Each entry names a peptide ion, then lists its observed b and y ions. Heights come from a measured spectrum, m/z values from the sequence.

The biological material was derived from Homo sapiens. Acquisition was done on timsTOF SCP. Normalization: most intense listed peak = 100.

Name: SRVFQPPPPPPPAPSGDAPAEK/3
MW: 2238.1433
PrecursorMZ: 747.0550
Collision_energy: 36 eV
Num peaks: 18
358.198 28 b6^2+
406.724 65 b7^2+
455.251 100 b8^2+
503.777 58 b9^2+
568.783 69 y12^2+
600.830 81 b11^2+
617.309 48 y13^2+
618.336 41 b5
630.309 36 y6
715.389 46 b6
811.415 47 y17^2+
812.441 33 b7
909.494 26 b8
1039.505 19 y11
1136.558 9 y12
1200.652 24 b11
1233.611 25 y13
1427.717 4 y15

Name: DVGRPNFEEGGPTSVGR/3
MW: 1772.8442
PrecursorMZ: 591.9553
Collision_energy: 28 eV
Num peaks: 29
232.140 50 y2
308.674 41 y6^2+
320.164 45 b6^2+
331.209 45 y3
337.185 52 y7^2+
365.696 100 y8^2+
393.698 42 b7^2+
418.241 49 y4
428.225 59 b4
458.220 64 b8^2+
519.289 53 y5
522.741 44 b9^2+
551.252 32 b10^2+
579.762 37 b11^2+
616.341 69 y6
639.321 20 b6
673.363 36 y7
673.820 3 y13^2+
730.384 49 y8
751.871 38 y14^2+
771.863 33 b15^2+
780.382 31 y15^2+
786.389 21 b7
859.427 49 y9
915.432 40 b8
988.469 39 y10
1044.474 24 b9
1101.496 24 b10
1158.517 19 b11

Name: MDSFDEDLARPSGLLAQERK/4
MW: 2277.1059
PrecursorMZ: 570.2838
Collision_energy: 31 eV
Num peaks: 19
247.075 44 b2
334.107 27 b3
372.722 87 y6^2+
432.257 33 y3
549.817 66 y10^2+
560.315 59 y4
627.867 45 y11^2+
631.352 78 y5
663.386 56 y12^2+
719.928 52 y13^2+
725.245 73 b6
744.436 41 y6
777.442 73 y14^2+
840.272 38 b7
841.963 76 y15^2+
899.476 100 y16^2+
914.542 19 y8
973.010 69 y17^2+
1098.627 17 y10

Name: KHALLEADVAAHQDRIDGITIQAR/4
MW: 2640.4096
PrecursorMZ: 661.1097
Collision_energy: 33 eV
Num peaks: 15
450.282 70 b4
487.299 56 y4
571.836 100 y10^2+
588.346 27 y5
629.349 82 y11^2+
693.378 5 y12^2+
750.384 44 b14^2+
758.452 39 y7
761.908 76 y13^2+
873.479 27 y8
878.473 57 b8
975.511 59 y18^2+
1027.542 53 b19^2+
1040.032 65 y19^2+
1119.616 49 b11

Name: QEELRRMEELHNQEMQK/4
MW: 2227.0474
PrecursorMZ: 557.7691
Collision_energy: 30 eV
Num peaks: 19
275.171 40 y2
389.182 8 y6^2+
406.212 25 y3
406.722 44 b6^2+
457.711 64 y7^2+
472.243 39 b7^2+
514.253 53 y8^2+
535.254 66 y4
536.764 44 b8^2+
601.285 100 b9^2+
657.827 46 b10^2+
663.313 42 y5
708.816 31 y11^2+
726.357 36 b11^2+
777.356 36 y6
783.378 41 b12^2+
847.407 10 b13^2+
911.929 40 b14^2+
977.449 36 b15^2+

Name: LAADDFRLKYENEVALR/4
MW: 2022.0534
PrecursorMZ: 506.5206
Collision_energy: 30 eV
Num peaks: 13
294.179 90 y5^2+
359.240 78 y3
458.309 100 y4
587.351 52 y5
633.288 54 b6
701.394 47 y6
769.428 57 y12^2+
789.389 31 b7
826.941 71 y13^2+
830.437 33 y7
884.455 97 y14^2+
919.973 56 y15^2+
993.500 34 y8

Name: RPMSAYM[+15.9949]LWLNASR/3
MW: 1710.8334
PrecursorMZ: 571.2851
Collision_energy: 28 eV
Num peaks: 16
333.188 46 y3
373.701 13 y6^2+
385.202 26 b3
427.188 49 b7^2+
447.231 63 y4
483.730 56 b8^2+
503.761 31 y8^2+
543.271 70 b5
560.315 100 y5
576.770 36 b9^2+
633.312 39 b10^2+
706.334 71 b6
746.394 24 y6
853.370 34 b7
859.478 24 y7
966.454 64 b8